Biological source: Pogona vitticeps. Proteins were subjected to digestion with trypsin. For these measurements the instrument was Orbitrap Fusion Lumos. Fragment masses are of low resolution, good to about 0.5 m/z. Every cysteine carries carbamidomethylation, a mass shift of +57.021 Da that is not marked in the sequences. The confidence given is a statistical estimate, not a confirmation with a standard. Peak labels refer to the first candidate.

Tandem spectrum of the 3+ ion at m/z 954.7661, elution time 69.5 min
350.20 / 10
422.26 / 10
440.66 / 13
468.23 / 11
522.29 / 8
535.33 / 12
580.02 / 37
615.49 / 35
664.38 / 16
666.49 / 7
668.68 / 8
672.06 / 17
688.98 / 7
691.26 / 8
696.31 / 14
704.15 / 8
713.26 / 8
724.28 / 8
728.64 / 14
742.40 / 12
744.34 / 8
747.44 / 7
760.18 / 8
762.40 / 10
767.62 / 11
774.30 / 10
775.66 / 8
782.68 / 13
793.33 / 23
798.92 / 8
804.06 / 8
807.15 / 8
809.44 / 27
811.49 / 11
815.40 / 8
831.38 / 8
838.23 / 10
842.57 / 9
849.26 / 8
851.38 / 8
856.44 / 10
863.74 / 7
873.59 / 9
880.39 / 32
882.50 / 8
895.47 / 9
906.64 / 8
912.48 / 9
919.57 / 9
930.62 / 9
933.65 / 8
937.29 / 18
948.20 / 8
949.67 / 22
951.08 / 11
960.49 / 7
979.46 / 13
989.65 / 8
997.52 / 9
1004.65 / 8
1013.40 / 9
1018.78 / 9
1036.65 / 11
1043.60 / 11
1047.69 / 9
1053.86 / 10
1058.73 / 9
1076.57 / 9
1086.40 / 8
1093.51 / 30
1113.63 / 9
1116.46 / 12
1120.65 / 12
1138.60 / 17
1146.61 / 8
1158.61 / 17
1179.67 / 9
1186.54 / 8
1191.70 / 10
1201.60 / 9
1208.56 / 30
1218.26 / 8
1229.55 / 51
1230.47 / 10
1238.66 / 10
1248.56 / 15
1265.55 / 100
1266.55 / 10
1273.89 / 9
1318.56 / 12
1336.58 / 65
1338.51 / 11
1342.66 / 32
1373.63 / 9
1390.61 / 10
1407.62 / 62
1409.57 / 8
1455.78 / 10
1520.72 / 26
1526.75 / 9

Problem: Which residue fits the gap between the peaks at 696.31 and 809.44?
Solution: That is a gap of 113.13, so it matches leucine or isoleucine (L/I) (residue mass 113.08).

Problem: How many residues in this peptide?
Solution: 26 amino acid residues.

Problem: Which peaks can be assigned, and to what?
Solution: 422.26 is y3, 468.23 is b5, 522.29 is b10^2, 535.33 is y4, 580.02 is b11^2, 615.49 is b12^2, 664.38 is y5, 672.06 is b13^2, 696.31 is b7, 728.64 is b14^2, 793.33 is y6, 809.44 is b8, 880.39 is b9, 933.65 is b19-H2O^2, 979.46 is y7, 1043.60 is b10, 1093.51 is y8, 1158.61 is b11, 1201.60 is a12, 1208.56 is y9, 1229.55 is b12, 1230.47 is b12+i, 1248.56 is y10-NH3, 1265.55 is y10, 1266.55 is y10+i, 1318.56 is y11-H2O, 1336.58 is y11, 1342.66 is b13, 1390.61 is y12-NH3, 1407.62 is y12, 1455.78 is b14, 1520.72 is y13, 1526.75 is b15

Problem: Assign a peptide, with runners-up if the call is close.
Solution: SGHDAPMIAYDALLAAGDNWEELCSR
Confidence: 0.99
Competing matches: n/a

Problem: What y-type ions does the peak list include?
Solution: y3, y4, y5, y6, y7, y8, y9, y10, y11, y12 and y13.

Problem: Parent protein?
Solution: ADP-ribosylhydrolase ARH1-like isoform X1 (LOC110078575, A0A6J0TQX5), residues 278 to 303.